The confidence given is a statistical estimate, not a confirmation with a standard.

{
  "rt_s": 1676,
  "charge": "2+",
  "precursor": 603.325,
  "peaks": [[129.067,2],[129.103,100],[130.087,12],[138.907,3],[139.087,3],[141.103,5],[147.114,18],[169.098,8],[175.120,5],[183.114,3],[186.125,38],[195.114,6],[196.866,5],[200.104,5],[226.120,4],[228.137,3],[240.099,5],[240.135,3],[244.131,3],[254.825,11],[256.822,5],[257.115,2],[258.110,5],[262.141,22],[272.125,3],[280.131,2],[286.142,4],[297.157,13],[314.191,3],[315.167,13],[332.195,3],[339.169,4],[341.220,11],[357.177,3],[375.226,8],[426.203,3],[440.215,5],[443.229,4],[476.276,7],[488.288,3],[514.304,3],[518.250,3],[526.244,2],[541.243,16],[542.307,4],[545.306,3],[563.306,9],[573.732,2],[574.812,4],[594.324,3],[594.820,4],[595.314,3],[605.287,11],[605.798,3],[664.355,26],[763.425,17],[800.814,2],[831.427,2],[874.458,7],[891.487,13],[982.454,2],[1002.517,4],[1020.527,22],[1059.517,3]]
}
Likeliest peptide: GKEQVTSTLDK (99%)
Protein match: Hsp12p (HSP12, A0A1D8PNC7); Stretches of unproven order: none
Peak assignments: 129.103 [y1-H2O] | 186.125 [b2] | 664.355 [y6] | 1020.527 [y9] | 262.141 [y2] | 147.114 [y1] | 763.425 [y7] | 315.167 [b3] | 891.487 [y8] | 297.157 [b3-H2O] | 130.087 [y1-NH3] | 563.306 [y5] | 169.098 [b2-NH3] | 375.226 [y3] | 476.276 [y4] | 874.458 [y8-NH3] | 240.099 [int. EQ-H2O] | 258.110 [int. EQ] | 1002.517 [y9-H2O] | 574.812 [y10^2+] | 443.229 [b4] | 594.820 [parent-H2O^2+ isotope] | 244.131 [y2-H2O] | 594.324 [parent-H2O^2+] | 357.177 [b7-NH3^2+] | 228.137 [int. QV] | 426.203 [b4-NH3] | 831.427 [b8]

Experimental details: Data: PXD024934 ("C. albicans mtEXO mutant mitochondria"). The sample material stems from Candida albicans. Experimental condition: material: isolated mitochondria; extract: FASP trypsin digest. Digestion: trypsin. Setup: LTQ Orbitrap Elite, HCD.